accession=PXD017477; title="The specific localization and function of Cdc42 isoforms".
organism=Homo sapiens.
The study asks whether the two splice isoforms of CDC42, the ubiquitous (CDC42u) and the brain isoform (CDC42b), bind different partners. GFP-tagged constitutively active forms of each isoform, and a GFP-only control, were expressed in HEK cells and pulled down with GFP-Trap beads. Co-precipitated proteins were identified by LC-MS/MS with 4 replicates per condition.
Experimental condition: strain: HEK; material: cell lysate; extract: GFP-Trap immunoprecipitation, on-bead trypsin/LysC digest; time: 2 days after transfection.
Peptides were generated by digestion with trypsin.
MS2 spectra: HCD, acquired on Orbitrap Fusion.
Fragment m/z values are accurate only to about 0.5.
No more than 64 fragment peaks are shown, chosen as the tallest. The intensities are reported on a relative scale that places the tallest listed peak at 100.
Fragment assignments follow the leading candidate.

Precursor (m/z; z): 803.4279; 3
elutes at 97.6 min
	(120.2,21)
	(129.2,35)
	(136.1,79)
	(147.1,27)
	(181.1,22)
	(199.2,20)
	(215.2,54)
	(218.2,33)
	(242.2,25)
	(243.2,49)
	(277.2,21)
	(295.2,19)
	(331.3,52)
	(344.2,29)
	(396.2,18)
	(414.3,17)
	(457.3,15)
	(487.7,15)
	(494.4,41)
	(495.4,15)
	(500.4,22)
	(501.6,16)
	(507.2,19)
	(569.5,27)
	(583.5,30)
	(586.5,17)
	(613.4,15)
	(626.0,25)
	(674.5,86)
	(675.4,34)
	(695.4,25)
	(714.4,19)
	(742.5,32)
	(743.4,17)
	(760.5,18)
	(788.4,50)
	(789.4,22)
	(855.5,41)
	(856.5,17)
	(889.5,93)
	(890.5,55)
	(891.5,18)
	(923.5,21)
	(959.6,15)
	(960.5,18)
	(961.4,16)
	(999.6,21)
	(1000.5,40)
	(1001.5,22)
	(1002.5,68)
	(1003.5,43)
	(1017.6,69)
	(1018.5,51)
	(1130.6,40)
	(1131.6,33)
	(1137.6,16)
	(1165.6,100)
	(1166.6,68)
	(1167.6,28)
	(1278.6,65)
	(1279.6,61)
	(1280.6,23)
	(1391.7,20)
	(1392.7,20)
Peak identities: y1 +K at 147.1, y2 +A at 218.2, y3 +L at 331.3, y4 +Y at 494.4, y6 +PT(-h2o) at 674.5, y7 +N at 788.4, y8 +T at 889.5, y9 +Q at 1017.6, y10 +L at 1130.6, b2 +LE at 243.2, b6 at 742.5, b7 +L at 855.5, b8 +F at 1002.5, b9 +Y at 1165.6, b9^2 at 583.5, b10 +L at 1278.6, b11 +L at 1391.7, b12^2 +Q at 760.5, y1-18 at 129.2, y9-18 at 999.6, y9-17 at 1000.5, y11-18^2 at 613.4, a2 at 215.2, a6 at 714.4, a9 at 1137.6, imm F at 120.2, imm Y at 136.1, y4 M+1 at 495.4, y6 M+1 at 675.4, b6 M+1 at 743.4, y7 M+1 at 789.4, b7 M+1 at 856.5, y8 M+1 at 890.5, y9-17 M+1 at 1001.5, b8 M+1 at 1003.5, y9 M+1 at 1018.5, b9 M+1 at 1166.6, b10 M+1 at 1279.6, b11 M+1 at 1392.7
Candidates, best first:
1. LEAYQHLFYLLQTNPT(-h2o)YLAK, probability 75%
2. LEAYQHLFYLLQT(-h2o)NPTYLAK, probability 10%
3. other, probability 15%
Protein match: Ras GTPase-activating-like protein IQGAP1 (IQGAP1, P46940)
Protein's organism: Homo sapiens
Precursor neutral mass: 2407.262 Da